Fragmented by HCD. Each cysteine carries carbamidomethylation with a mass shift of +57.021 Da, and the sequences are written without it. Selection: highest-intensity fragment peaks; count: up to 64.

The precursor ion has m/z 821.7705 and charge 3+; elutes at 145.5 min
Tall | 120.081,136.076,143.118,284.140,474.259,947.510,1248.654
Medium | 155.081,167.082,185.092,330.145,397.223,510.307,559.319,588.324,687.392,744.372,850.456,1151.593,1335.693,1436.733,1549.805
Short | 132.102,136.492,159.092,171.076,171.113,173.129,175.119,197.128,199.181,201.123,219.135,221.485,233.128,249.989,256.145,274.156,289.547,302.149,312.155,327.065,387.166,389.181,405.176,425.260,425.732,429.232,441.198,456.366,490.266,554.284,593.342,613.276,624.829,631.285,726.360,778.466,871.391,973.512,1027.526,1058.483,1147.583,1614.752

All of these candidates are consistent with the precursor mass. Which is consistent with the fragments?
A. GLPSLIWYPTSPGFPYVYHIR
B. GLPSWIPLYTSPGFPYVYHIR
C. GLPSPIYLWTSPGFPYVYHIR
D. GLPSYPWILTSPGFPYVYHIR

Candidate D, GLPSYPWILTSPGFPYVYHIR.

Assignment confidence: almost certain
Peaks accounted for:
- y7, 947.510
- y10, 1248.654
- imm(F), 120.081
- int PW, 284.140
- imm(Y), 136.076
- a2, 143.118
- y7^2, 474.259
- int PWI, 397.223
- y12, 1436.733
- y5, 687.392
- y11, 1335.693
- y4, 588.324
- int PS, 185.092
- y13, 1549.805
- y9, 1151.593
- int PG, 155.081
- int PWIL, 510.307
- y6, 850.456
- int PS-H2O, 167.082
- int PSYPWI, 744.372
- y10^2, 624.829
- int PW-CO, 256.145
- y1, 175.119
- int PSYPW, 631.285
- int PGF, 302.149
- y16^2, 973.512
- y3, 425.260
- imm(W), 159.092
- int SPGF, 389.181
- y6^2, 425.732
- b2, 171.113